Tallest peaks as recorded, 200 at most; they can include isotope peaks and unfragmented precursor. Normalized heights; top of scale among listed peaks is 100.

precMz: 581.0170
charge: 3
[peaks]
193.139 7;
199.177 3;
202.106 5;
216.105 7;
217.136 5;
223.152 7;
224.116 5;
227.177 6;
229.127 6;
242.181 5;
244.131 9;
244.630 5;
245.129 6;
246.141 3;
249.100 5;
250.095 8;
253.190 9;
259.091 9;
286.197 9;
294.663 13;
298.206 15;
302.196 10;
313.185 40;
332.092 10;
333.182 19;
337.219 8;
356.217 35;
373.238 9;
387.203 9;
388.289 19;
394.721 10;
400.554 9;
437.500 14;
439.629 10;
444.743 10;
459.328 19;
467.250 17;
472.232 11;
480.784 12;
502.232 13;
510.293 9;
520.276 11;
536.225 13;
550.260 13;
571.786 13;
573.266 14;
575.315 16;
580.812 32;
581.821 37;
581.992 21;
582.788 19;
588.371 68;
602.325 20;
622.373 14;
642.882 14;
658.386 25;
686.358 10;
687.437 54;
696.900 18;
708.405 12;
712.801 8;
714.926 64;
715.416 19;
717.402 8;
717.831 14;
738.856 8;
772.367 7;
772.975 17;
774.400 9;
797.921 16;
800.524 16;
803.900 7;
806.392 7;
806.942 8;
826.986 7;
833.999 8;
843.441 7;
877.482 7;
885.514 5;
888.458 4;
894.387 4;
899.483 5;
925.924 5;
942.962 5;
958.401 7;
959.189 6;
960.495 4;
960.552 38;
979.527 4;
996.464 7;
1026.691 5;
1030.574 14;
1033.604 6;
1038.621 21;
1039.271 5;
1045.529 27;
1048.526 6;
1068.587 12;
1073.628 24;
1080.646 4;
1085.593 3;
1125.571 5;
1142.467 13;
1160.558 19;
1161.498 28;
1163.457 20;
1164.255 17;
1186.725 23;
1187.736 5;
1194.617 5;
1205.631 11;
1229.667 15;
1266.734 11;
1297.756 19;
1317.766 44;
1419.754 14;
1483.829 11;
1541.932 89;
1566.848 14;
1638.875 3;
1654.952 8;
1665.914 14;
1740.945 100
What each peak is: y3 +LKK (388.289), y4 +A (459.328), y5 +E (588.371), y6 +V (687.437), y7 +I (800.524), y8 +C[Carbamidomethyl] (960.552), y8++ (480.784), y9 +L (1073.628), y10 +L (1186.725), y11++ +E (658.386), y12++ +I (714.926), y13 +I (1541.932), b3 +AQI (313.185), y11-H2O (1297.756), y14-NH3++ (826.986), IIE internal (356.217), LLC[Carbamidomethyl] internal (387.203), C[Carbamidomethyl]IVE internal (502.232), y10 isotope (1187.736)
Interpretation: AQIIELLC[Carbamidomethyl]IVEALKK [0.99]
Mods: carbamidomethylation on C8 | Chemical formula: C79H141N19O22S | Explained intensity: 32% | Cleavages seen: 11 of 14 | Source protein: CD2-associated protein (CD2AP, Q9Y5K6) | Protein positions: 588-602 | Residues whose order the peaks leave open: A1-Q2, L13-K15

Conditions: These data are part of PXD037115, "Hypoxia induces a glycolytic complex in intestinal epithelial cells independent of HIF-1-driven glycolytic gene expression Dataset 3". Sample from Homo sapiens. Recorded for this sample: strain: Caco-2; material: cells. Proteins were proteolysed with trypsin. The mass spectrometer was Q Exactive. Peaks come from MaxQuant's processed lists, in which most multiply charged fragments are given as 1+.